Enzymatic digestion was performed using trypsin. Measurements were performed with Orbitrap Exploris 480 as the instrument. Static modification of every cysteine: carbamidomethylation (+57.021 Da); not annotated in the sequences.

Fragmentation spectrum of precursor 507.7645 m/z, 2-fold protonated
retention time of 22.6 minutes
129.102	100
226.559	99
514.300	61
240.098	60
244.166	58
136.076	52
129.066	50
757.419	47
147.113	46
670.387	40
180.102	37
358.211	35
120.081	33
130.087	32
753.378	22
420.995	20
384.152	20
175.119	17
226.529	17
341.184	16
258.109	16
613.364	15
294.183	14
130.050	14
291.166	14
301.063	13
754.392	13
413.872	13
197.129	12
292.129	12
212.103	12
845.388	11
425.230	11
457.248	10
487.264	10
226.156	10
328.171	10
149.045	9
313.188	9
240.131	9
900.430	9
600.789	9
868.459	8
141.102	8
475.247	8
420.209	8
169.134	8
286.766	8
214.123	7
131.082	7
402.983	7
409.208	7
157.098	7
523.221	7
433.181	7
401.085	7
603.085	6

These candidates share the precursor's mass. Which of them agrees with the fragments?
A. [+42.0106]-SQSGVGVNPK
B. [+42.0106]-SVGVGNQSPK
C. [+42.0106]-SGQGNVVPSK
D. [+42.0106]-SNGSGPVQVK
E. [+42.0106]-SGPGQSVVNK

[+42.0106]-SQSGVGVNPK, labeled A. The number of matched b and y ions is 9 for A, 3 for B, 2 for C, 2 for D and 2 for E.

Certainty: 0.99
Peak annotations: 129.102 -> y1-H2O; 514.300 -> y5; 240.098 -> b2-H2O; 244.166 -> y2; 757.419 -> y8; 147.113 -> y1; 670.387 -> y7; 358.211 -> y3; 130.087 -> y1-NH3; 384.152 -> b4-H2O; 341.184 -> y3-NH3; 258.109 -> b2; 613.364 -> y6; 130.050 -> b1; 226.156 -> y2-H2O; 313.188 -> internal GVGV; 868.459 -> y9-NH3